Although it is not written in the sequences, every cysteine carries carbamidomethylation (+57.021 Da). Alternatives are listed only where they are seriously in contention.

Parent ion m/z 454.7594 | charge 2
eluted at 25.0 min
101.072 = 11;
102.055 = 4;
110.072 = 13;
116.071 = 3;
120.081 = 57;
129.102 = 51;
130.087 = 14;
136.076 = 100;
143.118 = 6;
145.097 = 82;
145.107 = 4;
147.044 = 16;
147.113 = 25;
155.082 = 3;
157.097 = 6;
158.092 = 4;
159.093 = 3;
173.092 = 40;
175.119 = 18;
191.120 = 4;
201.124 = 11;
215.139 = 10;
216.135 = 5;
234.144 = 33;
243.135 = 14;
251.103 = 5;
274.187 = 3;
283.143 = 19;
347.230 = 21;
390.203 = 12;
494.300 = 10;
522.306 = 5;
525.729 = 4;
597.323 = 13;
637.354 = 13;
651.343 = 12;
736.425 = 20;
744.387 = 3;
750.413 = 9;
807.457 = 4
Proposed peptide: TAVE[Methyl]FLSK - 0.90
PTMs: methylation on E4 | Molecular formula: C42H69N9O13 | Monoisotopic mass: 907.5015 Da | Precursor error: +3.0 ppm | Matched intensity: 62% | Cleavages seen: 7 of 7 | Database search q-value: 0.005 | Neutral mass: 907.504 Da | Residues the ladder does not order: none
Labelled peaks:
y1: 147.113
y2: 234.144
y3: 347.230
y4: 494.300
y5: 637.354
y6: 736.425
y7: 807.457
b2: 173.092
y1-H2O: 129.102
y1-NH3: 130.087
y2-H2O: 216.135
b2-H2O: 155.082
b7-H2O: 744.387
a2: 145.097
int(LS): 201.124
int(VE[Methyl]-CO): 215.139
int(VE[Methyl]): 243.135
int(VE[Methyl]F): 390.203
F immonium: 120.081

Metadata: Sample organism: Homo sapiens. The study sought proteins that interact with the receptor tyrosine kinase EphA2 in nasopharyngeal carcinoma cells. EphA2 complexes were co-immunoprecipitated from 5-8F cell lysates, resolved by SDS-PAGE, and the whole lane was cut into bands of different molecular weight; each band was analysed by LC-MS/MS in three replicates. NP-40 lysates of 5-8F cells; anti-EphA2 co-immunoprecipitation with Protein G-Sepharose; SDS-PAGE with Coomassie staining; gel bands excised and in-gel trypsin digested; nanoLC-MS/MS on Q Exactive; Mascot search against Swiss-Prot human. Sample conditions: strain: 5-8F nasopharyngeal carcinoma cell line; material: cell lysate; health: nasopharyngeal carcinoma; extract: anti-EphA2 co-immunoprecipitate, SDS-PAGE in-gel tryptic digest. The peptides come from proteins digested with trypsin. Instrument: Q Exactive; fragmentation: HCD.